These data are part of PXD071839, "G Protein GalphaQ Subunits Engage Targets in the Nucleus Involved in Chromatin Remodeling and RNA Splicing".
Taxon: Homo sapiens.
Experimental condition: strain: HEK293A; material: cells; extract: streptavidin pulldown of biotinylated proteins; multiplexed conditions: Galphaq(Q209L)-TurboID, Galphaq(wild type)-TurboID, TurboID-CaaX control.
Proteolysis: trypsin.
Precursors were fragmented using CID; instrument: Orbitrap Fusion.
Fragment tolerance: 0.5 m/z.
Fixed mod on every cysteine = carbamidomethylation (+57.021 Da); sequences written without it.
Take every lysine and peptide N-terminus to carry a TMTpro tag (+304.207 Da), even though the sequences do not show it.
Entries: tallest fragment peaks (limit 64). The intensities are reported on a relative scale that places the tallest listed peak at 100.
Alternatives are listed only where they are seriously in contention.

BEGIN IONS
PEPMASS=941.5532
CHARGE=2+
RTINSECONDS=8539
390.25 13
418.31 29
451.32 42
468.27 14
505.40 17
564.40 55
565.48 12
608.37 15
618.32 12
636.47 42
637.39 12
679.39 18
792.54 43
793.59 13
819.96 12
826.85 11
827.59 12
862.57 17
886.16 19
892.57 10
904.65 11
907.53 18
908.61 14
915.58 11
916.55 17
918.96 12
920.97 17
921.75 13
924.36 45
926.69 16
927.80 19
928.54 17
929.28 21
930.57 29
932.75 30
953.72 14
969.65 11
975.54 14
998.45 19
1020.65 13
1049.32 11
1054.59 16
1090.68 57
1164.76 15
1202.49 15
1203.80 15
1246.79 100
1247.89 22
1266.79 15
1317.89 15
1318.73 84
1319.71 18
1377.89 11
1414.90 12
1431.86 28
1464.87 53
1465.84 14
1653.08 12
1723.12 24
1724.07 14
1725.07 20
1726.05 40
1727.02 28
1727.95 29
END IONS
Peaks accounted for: 390.25 = a1, 418.31 = b1, 451.32 = y1, 505.40 = b2, 564.40 = y2, 565.48 = y2 M+1, 608.37 = a3, 618.32 = b3-H2O, 636.47 = b3, 637.39 = b3 M+1, 679.39 = y3, 792.54 = y4, 793.59 = y4 M+1, 862.57 = b5, 907.53 = y5, 932.75 = prec-H2O++, 975.54 = b6, 1020.65 = y6, 1090.68 = b7, 1203.80 = b8, 1246.79 = y8, 1247.89 = y8 M+1, 1318.73 = b9, 1319.71 = b9 M+1, 1377.89 = y9, 1431.86 = b10, 1464.87 = y10, 1465.84 = y10 M+1
Proposed sequence: ISMPEIDLN[Deamidated]LK
Conf.: firm, 99%
Modifications: deamidation on N9
Molecular formula: C72[13C]14H146N14[15N]4O25S
Mass error: +7.4 ppm
Matched intensity: 56%
Bond coverage: 9 of 10
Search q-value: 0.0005
Source protein: Neuroblast differentiation-associated protein AHNAK (AHNAK, Q09666)
Order not fixed by the main ion series: P4-E5